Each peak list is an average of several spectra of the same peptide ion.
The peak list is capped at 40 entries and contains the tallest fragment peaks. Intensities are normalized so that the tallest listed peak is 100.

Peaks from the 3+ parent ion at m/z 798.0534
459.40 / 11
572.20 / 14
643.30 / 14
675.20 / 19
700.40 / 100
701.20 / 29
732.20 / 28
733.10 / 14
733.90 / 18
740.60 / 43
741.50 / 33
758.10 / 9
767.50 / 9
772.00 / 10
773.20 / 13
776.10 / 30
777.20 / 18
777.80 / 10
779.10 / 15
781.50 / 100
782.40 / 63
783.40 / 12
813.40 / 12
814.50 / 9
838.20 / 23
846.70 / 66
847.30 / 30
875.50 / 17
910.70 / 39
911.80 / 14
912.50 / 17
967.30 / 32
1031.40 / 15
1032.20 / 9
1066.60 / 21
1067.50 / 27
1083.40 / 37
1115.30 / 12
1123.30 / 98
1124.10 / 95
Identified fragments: y4 (459.40); y5 +I (572.20); y6 +A (643.30); y7 +G (700.40); y8 +I (813.40); y9 +V (912.50); y19++ (1083.40); b11++ (675.20); b12++ +M (740.60); b14++ +VI (846.70); b15++ +G (875.50); b16++ +A (910.70); b17++ +I (967.30); b18++ +Q (1031.40); b20++ +AI (1123.30); b13-H2O++ (781.50)
Peptide call: NIC(cam)M(ox)VYAHNDDMVIGAIQAIK (prob. 80%); NIC(cam)MVYAHNDDM(ox)VIGAIQAIK (prob. 15%)
Too few site-determining ions to place the modification firmly.
From protein: Galactofuranose-binding protein YtfQ (ytfQ, P39325)

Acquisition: In terms of species, the sample is from Escherichia coli. Fragmentation mode: CID. Fragments were measured at unit resolution, so match them within 0.5 m/z.